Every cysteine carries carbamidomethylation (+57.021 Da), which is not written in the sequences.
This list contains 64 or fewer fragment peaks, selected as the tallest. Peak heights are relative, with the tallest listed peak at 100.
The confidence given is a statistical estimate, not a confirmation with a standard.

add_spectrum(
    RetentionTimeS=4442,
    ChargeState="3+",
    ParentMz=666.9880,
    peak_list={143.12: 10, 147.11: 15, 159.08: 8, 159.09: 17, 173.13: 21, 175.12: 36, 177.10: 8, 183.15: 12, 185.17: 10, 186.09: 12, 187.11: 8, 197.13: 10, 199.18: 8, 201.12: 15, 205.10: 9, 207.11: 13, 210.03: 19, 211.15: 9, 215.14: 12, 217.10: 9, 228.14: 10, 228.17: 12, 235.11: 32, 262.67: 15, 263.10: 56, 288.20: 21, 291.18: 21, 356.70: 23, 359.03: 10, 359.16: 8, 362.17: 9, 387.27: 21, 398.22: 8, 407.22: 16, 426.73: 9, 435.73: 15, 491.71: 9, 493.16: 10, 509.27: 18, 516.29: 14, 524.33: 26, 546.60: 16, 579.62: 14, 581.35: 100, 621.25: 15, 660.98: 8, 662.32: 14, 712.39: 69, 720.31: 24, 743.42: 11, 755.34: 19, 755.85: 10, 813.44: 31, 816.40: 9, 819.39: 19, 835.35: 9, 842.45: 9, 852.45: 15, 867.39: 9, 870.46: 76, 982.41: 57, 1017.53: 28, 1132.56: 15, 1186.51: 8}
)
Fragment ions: 175.12 y(1) +R | 288.20 y(2) +I | 387.27 y(3) +V | 524.33 y(4) +H | 262.67 y(4) 2+ | 581.35 y(5) +G | 291.18 y(5) 2+ | 712.39 y(6) +M | 356.70 y(6) 2+ | 813.44 y(7) +T | 407.22 y(7) 2+ | 870.46 y(8) +G | 435.73 y(8) 2+ | 1017.53 y(9) +F | 509.27 y(9) 2+ | 1132.56 y(10) +D | 755.34 y(13) 2+ +DDF | 819.39 y(14) 2+ +K | 546.60 y(14) 3+ | 579.62 y(15) 3+ +V | 263.10 b(2) +FD | 362.17 b(3) +V | 720.31 b(6) +KDD | 867.39 b(7) +F | 982.41 b(8) +D | 491.71 b(8) 2+ | 1186.51 b(10) +FG | 398.22 y(7)-H2O 2+ | 852.45 y(8)-H2O | 426.73 y(8)-H2O 2+ | 235.11 a(2) | 660.98 precursor-H2O 3+ | 159.08 int(GT) | 177.10 int(FG-CO) | 205.10 int(FG) | 228.17 int(VK) | 359.16 int(KDD) | 493.16 int(DDFD)
Leading candidate: FDVKDDFDFGTMGHVIR (90%)
Modified residues: none
Share of listed intensity explained: 74%
From protein: NAD(P) transhydrogenase, mitochondrial (NNT, Q13423)
Residues: 408-424
Taxon: Homo sapiens
Observed mass: 1997.942 Da
Stretches of unproven order: F1-D2

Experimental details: organism=Homo sapiens. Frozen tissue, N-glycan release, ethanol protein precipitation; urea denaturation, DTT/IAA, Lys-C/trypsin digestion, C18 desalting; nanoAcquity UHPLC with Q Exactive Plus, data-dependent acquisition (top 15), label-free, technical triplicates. Sample details: material: lung tissue; clinical group: lung adenocarcinoma tumor; method: nanoLC-MS/MS, Q Exactive Plus, data-dependent, label-free. Spectra were acquired by HCD fragmentation.